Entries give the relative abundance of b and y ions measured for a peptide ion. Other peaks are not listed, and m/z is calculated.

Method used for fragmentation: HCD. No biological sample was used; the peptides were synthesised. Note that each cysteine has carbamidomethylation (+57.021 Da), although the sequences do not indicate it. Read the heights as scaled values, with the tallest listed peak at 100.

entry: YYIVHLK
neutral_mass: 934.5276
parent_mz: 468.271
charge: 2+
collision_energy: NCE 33
mass_to_charge: [147.113, 260.197, 327.134, 397.256, 496.324, 609.408, 772.472]
I: [100, 27, 45, 77, 34, 57, 17]
label: ["y1+", "y2+", "b2+", "y3+", "y4+", "y5+", "y6+"]

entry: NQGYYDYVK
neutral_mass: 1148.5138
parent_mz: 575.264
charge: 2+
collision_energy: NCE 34
mass_to_charge: [147.113, 243.109, 246.181, 300.130, 409.245, 524.271, 687.335, 850.398]
I: [100, 62, 56, 21, 73, 85, 97, 46]
label: ["y1+", "b2+", "y2+", "b3+", "y3+", "y4+", "y5+", "y6+"]

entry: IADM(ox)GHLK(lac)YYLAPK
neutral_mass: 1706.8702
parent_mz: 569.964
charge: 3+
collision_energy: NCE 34
mass_to_charge: [147.113, 185.128, 244.166, 300.155, 315.203, 428.287, 559.271, 591.350, 602.840, 631.351, 641.271, 704.868, 754.413, 762.382, 797.900, 954.529, 1067.614, 1117.535, 1261.694, 1280.598]
I: [19, 14, 100, 2, 24, 6, 2, 6, 5, 5, 7, 6, 9, 12, 22, 9, 12, 3, 3, 15]
label: ["y1+", "b2+", "y2+", "b3+", "y3+", "y4+", "b9++", "y5+", "y9++", "y10++", "b6+", "y11++", "y6+", "y12++", "y13++", "y7+", "y8+", "b9+", "y10+", "b10+"]

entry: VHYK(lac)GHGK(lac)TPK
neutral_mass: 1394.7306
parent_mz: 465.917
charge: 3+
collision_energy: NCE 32
mass_to_charge: [147.113, 237.135, 244.166, 345.213, 370.208, 397.701, 398.719, 400.198, 498.777, 526.270, 545.329, 576.793, 580.309, 600.314, 602.351, 625.320, 648.838, 657.336, 739.410, 794.394, 796.431, 851.416, 996.547, 1051.532, 1159.611]
I: [17, 65, 30, 5, 8, 3, 3, 3, 9, 9, 5, 11, 100, 2, 27, 2, 16, 3, 6, 1, 21, 1, 4, 1, 1]
label: ["y1+", "b2+", "y2+", "y3+", "y6++", "b6++", "y7++", "b3+", "y8++", "b8++", "y4+", "b9++", "y9++", "b4+", "y5+", "b10++", "y10++", "b5+", "y6+", "b6+", "y7+", "b7+", "y8+", "b8+", "y9+"]

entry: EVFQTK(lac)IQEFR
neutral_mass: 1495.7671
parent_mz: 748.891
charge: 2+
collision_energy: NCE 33
mass_to_charge: [175.119, 229.118, 322.187, 376.187, 446.748, 451.230, 497.272, 504.245, 579.289, 605.293, 634.835, 692.373, 892.489, 993.536, 1121.595, 1268.663]
I: [15, 28, 29, 3, 1, 16, 3, 1, 42, 2, 1, 52, 47, 100, 41, 36]
label: ["y1+", "b2+", "y2+", "b3+", "y6++", "y3+", "y7++", "b4+", "y4+", "b5+", "y9++", "y5+", "y6+", "y7+", "y8+", "y9+"]

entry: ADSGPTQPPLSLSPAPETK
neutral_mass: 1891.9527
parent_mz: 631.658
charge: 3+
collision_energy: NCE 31
mass_to_charge: [147.113, 187.071, 248.160, 321.676, 331.125, 365.193, 428.178, 474.256, 545.293, 618.845, 642.346, 657.284, 729.378, 733.398, 754.337, 851.389, 929.494, 964.473, 1042.578, 1051.505, 1164.589, 1236.683]
I: [45, 15, 28, 25, 3, 15, 4, 44, 18, 27, 100, 21, 28, 4, 2, 5, 1, 10, 1, 11, 1, 10]
label: ["y1+", "b2+", "y2+", "y6++", "b4+", "y7++", "b5+", "y4+", "y5+", "y12++", "y6+", "b7+", "y7+", "y14++", "b8+", "b9+", "y9+", "b10+", "y10+", "b11+", "b12+", "y12+"]

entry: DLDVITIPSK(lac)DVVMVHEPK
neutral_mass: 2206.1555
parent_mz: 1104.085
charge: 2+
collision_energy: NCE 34
mass_to_charge: [147.113, 229.118, 244.166, 344.145, 443.214, 510.267, 556.298, 609.336, 657.345, 719.374, 740.376, 1340.688, 1437.741, 1651.872]
I: [9, 35, 47, 100, 40, 17, 7, 10, 8, 5, 13, 6, 49, 7]
label: ["y1+", "b2+", "y2+", "b3+", "b4+", "y4+", "b5+", "y5+", "b6+", "y12++", "y6+", "y11+", "y12+", "y14+"]